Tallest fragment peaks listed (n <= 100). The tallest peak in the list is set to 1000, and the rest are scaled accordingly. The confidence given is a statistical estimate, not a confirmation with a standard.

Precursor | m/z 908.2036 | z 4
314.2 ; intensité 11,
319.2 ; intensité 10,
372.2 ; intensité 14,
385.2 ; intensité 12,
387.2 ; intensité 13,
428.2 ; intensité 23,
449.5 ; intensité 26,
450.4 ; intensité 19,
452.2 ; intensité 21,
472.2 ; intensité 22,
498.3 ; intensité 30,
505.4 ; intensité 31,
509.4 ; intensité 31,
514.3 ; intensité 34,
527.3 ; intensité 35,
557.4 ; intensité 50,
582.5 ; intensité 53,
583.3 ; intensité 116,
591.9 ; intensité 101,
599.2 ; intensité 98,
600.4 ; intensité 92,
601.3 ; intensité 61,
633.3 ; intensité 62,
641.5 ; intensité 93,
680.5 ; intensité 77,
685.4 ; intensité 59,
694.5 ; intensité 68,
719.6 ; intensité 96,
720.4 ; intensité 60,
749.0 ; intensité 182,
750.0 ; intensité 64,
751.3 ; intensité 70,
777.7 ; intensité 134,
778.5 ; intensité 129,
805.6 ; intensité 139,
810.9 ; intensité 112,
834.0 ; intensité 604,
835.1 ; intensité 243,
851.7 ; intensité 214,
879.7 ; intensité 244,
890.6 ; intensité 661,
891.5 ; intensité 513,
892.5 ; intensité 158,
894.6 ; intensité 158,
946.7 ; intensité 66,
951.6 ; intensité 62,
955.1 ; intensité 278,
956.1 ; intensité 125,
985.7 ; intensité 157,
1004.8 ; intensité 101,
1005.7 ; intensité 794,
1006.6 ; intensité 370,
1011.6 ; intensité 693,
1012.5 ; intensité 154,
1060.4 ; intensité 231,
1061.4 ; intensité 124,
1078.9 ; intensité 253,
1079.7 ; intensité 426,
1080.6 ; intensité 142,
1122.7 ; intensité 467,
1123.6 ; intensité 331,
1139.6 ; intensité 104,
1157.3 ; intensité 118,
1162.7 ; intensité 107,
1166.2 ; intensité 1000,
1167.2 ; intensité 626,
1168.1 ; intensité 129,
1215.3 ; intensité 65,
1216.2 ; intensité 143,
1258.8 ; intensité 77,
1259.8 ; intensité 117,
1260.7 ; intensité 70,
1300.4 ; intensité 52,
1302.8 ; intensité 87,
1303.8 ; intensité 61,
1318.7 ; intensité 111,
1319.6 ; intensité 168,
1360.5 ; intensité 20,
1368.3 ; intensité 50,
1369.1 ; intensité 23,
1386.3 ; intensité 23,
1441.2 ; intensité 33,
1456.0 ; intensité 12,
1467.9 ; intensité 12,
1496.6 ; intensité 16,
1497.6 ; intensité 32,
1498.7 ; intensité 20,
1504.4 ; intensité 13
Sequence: LNSHFPSNESSVSSFTEIGIHLNAYFLETSK[+8.0142]R[+10.0083] [99%]
PTMs: a heavy SILAC label on K31 and a heavy SILAC label on R32
Formula: C149[13C]12H243N37[15N]6O52
Backbone bonds with an ion: 13 of 31
Source protein: Interferon-induced GTP-binding protein Mx2 (MX2, P20592)
Location: 609-640
Species: Homo sapiens
What each peak is: b_4+ 452.2, y_4+ 509.4, b_10++ 557.4, b_5+ 599.2, y_11++ 680.5, y_12++ or y_19+++ 749.0, y_6+ 751.3, y_13++ 805.6, b_15++ or y_21+++ 810.9, y_15++ 890.6, y_16++ 955.1, y_17++ 1005.7, y_28+++ 1060.4, y_19++ 1122.7, y_20-H2O++ 1157.3, y_20++ 1166.2, y_23++ 1302.8

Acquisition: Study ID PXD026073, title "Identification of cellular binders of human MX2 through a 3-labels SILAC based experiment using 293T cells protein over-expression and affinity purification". The biological source of the sample is Homo sapiens. Experimental condition: strain: 293T; material: cell lysate; extract: streptavidin affinity purification. Proteins were proteolysed with trypsin. Recorded on LTQ Orbitrap Velos. Fragment m/z values are accurate only to about 0.5.